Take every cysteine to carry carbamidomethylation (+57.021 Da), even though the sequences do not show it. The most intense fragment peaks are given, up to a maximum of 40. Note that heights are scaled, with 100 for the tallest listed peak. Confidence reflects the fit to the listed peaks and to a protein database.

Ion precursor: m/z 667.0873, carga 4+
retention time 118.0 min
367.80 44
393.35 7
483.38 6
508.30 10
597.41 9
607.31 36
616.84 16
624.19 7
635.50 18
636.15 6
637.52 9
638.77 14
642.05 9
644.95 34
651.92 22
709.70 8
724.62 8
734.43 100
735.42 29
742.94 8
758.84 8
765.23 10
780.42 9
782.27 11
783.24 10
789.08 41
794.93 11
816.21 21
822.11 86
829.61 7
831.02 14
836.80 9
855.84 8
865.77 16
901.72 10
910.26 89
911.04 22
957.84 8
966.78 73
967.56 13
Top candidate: TTVANFKDILDGKYDHIPEDAFR
Certainty: 0.99
Competing matches: none
Modifications: none
Calculated mass: 2664.3184 Da
Precursor error: +0.6 ppm
Intensity explained: 71%
Cleavages seen: 10 of 22
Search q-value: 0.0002
From protein: ATP synthase subunit beta (atpD, A6QIU7)
Assigned peaks:
367.80 44 <y6^2>
393.35 7 <y3>
483.38 6 <y12^3>
508.30 10 <y4>
597.41 9 <none>
607.31 36 <b16^3>
616.84 16 <none>
624.19 7 <none>
635.50 18 <y16^3>
636.15 6 <none>
637.52 9 <y5>
638.77 14 <b12^2 or b17-18^3>
642.05 9 <none>
644.95 34 <b17^3>
651.92 22 <none>
709.70 8 <none>
724.62 8 <y12^2>
734.43 100 <y6>
735.42 29 <y6 iso1>
742.94 8 <none>
758.84 8 <none>
765.23 10 <y19^3>
780.42 9 <none>
782.27 11 <y13^2 or b21^3>
783.24 10 <none>
789.08 41 <y20^3>
794.93 11 <none>
816.21 21 <none>
822.11 86 <y21^3>
829.61 7 <none>
831.02 14 <none>
836.80 9 <none>
855.84 8 <none>
865.77 16 <none>
901.72 10 <none>
910.26 89 <b16^2>
911.04 22 <none>
957.84 8 <none>
966.78 73 <b17^2>
967.56 13 <none>

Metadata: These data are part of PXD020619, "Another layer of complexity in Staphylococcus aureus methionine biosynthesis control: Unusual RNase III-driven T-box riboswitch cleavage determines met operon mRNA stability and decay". Source species: Staphylococcus aureus subsp. aureus str. Newman. The enzyme used for digestion was trypsin. Fragmentation was done with CID. The fragment scans are low resolution (about ±0.5 m/z).